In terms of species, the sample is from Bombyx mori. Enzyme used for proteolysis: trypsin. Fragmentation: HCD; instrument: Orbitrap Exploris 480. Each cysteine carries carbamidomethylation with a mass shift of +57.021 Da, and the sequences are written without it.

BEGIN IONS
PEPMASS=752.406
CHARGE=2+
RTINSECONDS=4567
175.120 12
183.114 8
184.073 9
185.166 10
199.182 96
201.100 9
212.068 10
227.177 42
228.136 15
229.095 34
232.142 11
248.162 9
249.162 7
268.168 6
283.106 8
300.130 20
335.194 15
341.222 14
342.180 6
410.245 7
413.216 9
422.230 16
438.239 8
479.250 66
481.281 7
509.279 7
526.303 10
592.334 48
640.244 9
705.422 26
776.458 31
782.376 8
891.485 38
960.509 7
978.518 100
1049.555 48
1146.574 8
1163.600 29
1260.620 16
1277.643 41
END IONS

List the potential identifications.
1. LLNNASDALLGSSTK (0.99)

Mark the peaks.
248.16 is y2; 335.19 is y3; 422.23 is y4; 479.25 is y5; 592.33 is y6; 705.42 is y7; 776.46 is y8; 891.49 is y9; 978.52 is y10; 1049.56 is y11; 1163.60 is y12; 1277.64 is y13; 227.18 is b2; 341.22 is b3; 526.30 is b5; 960.51 is y10-H2O; 1146.57 is y12-NH3; 1260.62 is y13-NH3; 438.24 is b4-NH3; 509.28 is b5-NH3; 782.38 is b8-NH3; 199.18 is a2; 201.10 is internal NN-CO; 228.14 is internal LN; 229.10 is internal NN; 300.13 is internal NNA; 342.18 is internal LNN; 413.22 is internal LNNA